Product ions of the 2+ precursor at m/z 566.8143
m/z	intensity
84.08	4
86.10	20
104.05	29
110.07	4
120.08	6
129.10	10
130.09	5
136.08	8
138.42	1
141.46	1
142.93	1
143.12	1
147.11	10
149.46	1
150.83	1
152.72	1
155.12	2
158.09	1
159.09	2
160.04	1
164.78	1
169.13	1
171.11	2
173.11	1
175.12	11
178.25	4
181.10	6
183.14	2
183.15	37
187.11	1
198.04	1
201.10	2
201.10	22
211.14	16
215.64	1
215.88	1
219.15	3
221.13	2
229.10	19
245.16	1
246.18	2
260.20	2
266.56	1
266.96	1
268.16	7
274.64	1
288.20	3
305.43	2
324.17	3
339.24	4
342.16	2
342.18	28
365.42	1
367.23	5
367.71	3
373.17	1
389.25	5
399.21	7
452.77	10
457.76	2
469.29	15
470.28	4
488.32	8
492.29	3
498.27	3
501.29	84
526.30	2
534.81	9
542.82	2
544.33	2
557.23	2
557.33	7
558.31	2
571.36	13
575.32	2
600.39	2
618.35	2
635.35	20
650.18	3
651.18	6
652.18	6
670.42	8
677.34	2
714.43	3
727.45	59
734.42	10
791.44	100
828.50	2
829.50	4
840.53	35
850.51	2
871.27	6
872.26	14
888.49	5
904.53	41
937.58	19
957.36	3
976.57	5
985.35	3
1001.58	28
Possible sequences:
* MPIGVM[Oxidation]VTLR - very high
Calculated monoisotopic mass: 1131.6144 Da
Precursor mass error: -0.3 ppm
Bond coverage: 9 of 9
Protein match: Large ribosomal subunit protein uL5 (rplE, A0A0H5B2S4)
Residues whose order the peaks leave open: none
Fragment ions: 86.10 immonium L/I; 104.05 immonium M; 143.12 internal IG-CO; 158.09 y1-NH3+; 171.11 internal IG; 175.12 y1+; 183.15 internal PI-CO; 201.10 a2+; 211.14 internal PI; 229.10 b2+; 268.16 internal PIG; 288.20 y2+; 324.17 b3-H2O+; 342.18 b3+; 367.23 internal PIGV; 367.71 y6++; 389.25 y3+; 399.21 b4+; 452.77 y8++; 469.29 y9-CH4SO++; 470.28 a5+; 488.32 y4+; 492.29 y9-H2O++; 498.27 b5+; 501.29 y9++; 534.81 prec-CH4SO++; 571.36 y5-CH4SO+; 635.35 y5+; 670.42 y6-CH4SO+; 727.45 y7-CH4SO+; 734.42 y6+; 791.44 y7+; 840.53 y8-CH4SO+; 904.53 y8+; 937.58 y9-CH4SO+; 1001.58 y9+

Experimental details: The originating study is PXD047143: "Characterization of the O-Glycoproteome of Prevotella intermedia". The sample under study is from Prevotella intermedia ATCC 25611 = DSM 20706. Experimental condition: strain: ATCC 25611. Digestion enzyme: trypsin. MS used: Orbitrap Fusion Lumos.